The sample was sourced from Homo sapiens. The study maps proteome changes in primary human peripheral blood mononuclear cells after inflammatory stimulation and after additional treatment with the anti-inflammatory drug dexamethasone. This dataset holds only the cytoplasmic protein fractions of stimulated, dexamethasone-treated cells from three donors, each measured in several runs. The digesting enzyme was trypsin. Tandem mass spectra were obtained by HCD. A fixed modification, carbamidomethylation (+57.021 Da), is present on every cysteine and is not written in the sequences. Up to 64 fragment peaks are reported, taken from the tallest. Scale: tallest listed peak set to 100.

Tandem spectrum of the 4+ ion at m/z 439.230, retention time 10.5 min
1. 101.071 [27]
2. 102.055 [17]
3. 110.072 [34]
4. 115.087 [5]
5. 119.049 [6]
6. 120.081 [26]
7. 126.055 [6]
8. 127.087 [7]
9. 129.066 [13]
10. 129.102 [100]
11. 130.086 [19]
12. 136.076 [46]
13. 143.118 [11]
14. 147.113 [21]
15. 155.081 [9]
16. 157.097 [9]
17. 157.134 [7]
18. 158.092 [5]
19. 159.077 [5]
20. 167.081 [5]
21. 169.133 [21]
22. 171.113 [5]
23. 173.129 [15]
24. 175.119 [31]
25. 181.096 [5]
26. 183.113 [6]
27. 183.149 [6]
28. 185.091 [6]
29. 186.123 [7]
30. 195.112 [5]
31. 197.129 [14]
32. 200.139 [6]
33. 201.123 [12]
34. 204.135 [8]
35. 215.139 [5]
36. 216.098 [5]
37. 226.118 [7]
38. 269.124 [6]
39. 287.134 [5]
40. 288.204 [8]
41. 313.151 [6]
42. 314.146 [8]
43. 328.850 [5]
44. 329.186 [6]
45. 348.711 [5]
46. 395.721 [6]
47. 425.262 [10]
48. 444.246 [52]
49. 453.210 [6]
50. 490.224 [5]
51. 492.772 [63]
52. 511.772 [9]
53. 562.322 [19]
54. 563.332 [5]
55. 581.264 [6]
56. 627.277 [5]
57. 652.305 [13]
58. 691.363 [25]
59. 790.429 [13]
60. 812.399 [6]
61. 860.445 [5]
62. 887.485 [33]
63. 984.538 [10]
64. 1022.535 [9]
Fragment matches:
m/z 175.119: y1
m/z 288.204: y2
m/z 425.262: y3
m/z 562.322: y4
m/z 691.363: y5
m/z 790.429: y6
m/z 395.721: y6++
m/z 887.485: y7
m/z 444.246: y7++
m/z 984.538: y8
m/z 492.772: y8++
m/z 328.850: y8+++
m/z 129.066: b2
m/z 287.134: b4
m/z 158.092: y1-NH3
m/z 269.124: b4-H2O
m/z 453.210: b6-H2O
m/z 101.071: a2
m/z 127.087: int(GP-CO)
m/z 143.118: int(AV-CO)
m/z 155.081: int(GP)
m/z 157.097: int(PS-CO)
m/z 159.077: int(TG)
m/z 167.081: int(PS-H2O)
m/z 169.133: int(VP-CO)
m/z 171.113: int(AV)
m/z 185.091: int(PS)
m/z 195.112: int(PP)
m/z 197.129: int(VP)
m/z 102.055: imm E
m/z 110.072: imm H
m/z 329.186: y8+++ iso1
Sequence: GATGPSQ[+0.9840]AVPPVEHHLR (80%); else GATGPSQAVPPVEHHLR at M+1 (15%)